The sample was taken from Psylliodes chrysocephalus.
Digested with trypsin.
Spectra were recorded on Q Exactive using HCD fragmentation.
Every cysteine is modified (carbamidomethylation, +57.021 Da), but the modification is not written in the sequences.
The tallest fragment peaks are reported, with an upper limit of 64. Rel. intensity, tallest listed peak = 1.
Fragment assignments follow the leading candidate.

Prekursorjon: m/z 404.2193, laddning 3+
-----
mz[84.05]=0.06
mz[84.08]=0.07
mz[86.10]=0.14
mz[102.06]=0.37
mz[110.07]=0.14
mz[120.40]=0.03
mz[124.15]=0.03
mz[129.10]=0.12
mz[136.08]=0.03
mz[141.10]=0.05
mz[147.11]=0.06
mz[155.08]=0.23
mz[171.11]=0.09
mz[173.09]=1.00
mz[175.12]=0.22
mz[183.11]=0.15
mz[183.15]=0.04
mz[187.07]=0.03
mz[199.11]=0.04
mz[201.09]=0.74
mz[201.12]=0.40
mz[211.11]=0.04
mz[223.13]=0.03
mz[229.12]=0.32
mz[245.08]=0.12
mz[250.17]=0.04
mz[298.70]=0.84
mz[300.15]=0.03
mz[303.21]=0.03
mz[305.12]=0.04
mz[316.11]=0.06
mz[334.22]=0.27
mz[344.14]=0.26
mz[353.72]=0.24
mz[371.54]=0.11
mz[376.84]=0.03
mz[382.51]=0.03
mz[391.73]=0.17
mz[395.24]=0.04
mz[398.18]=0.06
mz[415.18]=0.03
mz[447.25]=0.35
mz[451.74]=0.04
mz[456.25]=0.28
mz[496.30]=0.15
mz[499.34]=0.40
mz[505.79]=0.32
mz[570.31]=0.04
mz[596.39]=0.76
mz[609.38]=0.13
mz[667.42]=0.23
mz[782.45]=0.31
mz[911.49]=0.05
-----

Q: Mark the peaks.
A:
y1 +R: 175.12
y2 +K: 303.21
y4 +PV: 499.34
y4 2+: 250.17
y5 +P: 596.39
y5 2+: 298.70
y6 +A: 667.42
y6 2+: 334.22
y7 +D: 782.45
y7 2+: 391.73
y8 +E: 911.49
y8 2+: 456.25
y9 2+ +V: 505.79
y10 2+ +E: 570.31
b2 +AE: 201.09
b3 +V: 300.15
y8-H2O 2+: 447.25
a2: 173.09
internal DA: 187.07
internal EV-CO: 201.12
internal EV-H2O: 211.11
internal EV: 229.12
internal ED: 245.08
internal EDA: 316.11
internal VED: 344.14
internal VEDA: 415.18
immonium E-H2O: 84.05
immonium K-NH3: 84.08
immonium E: 102.06

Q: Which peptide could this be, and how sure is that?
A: AEVEDAPPVKR
Estimated probability: 0.99

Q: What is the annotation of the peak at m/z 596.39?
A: The peak at m/z 596.39 comes from y5, that is, the last 5 residues (PPVKR), charge 1+.